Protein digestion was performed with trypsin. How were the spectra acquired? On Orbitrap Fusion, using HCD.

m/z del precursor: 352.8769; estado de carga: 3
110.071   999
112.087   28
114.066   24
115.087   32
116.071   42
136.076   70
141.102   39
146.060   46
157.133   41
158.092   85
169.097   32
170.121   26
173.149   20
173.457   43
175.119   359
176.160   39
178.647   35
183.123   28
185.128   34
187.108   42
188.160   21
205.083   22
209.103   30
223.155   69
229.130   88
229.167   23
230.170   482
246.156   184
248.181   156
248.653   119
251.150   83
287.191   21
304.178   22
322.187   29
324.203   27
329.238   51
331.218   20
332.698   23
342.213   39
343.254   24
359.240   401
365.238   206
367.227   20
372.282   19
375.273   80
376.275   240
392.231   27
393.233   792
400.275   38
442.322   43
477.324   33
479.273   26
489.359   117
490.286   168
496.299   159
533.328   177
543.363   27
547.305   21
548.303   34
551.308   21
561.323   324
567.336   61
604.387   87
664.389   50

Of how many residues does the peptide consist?
Its length is 7 residues.

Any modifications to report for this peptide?
Yes. What should be reported: a TMT 6/10/11-plex tag on the N-terminus.

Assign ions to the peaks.
y1 +R (175.119) | y2 +A (246.156) | y3 +L (359.240) | y4 +H (496.299) | y4^2 (248.653) | y5 +A (567.336) | y6 +P (664.389) | y6^2 (332.698) | b1 +[TMT6plex]-Y (393.233) | b2 +P (490.286) | b3 +A (561.323) | y1-NH3 (158.092) | y2-NH3 (229.130) | y3-NH3 (342.213) | y4-NH3 (479.273) | a1 (365.238) | a3 (533.328) | int. PA-CO (141.102) | int. LA-CO (157.133) | int. PA (169.097) | int. LA (185.128) | int. AH (209.103) | int. HL-CO (223.155) | int. HL (251.150) | int. AHL (322.187) | immonium H (110.071) | immonium R-NH3 (112.087) | immonium Y (136.076) | cleaved tag (230.170)

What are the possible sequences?
- [TMT6plex]-YPAHLAR (99%)